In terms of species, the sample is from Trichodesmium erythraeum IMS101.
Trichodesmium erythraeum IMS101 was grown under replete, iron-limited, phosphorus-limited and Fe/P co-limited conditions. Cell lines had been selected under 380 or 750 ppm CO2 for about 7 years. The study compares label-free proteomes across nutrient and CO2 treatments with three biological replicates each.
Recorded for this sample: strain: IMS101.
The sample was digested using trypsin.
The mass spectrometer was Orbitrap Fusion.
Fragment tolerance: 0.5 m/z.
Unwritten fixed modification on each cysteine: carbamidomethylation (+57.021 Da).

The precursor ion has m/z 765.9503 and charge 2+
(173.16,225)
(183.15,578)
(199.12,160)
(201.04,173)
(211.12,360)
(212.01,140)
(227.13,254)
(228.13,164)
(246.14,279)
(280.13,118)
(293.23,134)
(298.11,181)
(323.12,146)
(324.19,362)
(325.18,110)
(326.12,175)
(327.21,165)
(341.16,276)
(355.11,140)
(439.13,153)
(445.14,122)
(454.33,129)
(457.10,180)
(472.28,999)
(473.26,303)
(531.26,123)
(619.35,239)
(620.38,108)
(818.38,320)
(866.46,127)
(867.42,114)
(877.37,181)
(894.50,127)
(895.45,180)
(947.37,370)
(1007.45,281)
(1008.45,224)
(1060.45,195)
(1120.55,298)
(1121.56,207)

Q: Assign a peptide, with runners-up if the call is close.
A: SLPIILQFFPEVK
Confidence in the match: 99%

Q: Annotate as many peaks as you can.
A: {"173.16": "a2", "183.15": "b2-18", "201.04": "b2", "246.14": "y2", "280.13": "b3-18", "298.11": "b3", "472.28": "y4", "473.26": "y4 M+1", "619.35": "y5 or b6-18", "877.37": "y7-17", "894.50": "y7 or b8-18", "895.45": "b8-17", "1007.45": "y8", "1008.45": "y8 M+1", "1120.55": "y9", "1121.56": "y9 M+1"}

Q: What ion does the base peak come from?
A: The annotation at m/z 472.28 is y4, which stands for the last 4 residues (PEVK), charge 1+.

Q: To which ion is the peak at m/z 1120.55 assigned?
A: m/z 1120.55 is due to y9, that is, the last 9 residues (ILQFFPEVK), charge 1+.

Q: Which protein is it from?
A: Glycosyl transferase, group 1 (Tery_1135, Q116S7), residues 230 to 242.

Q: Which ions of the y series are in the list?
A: y2, y4, y8 and y9.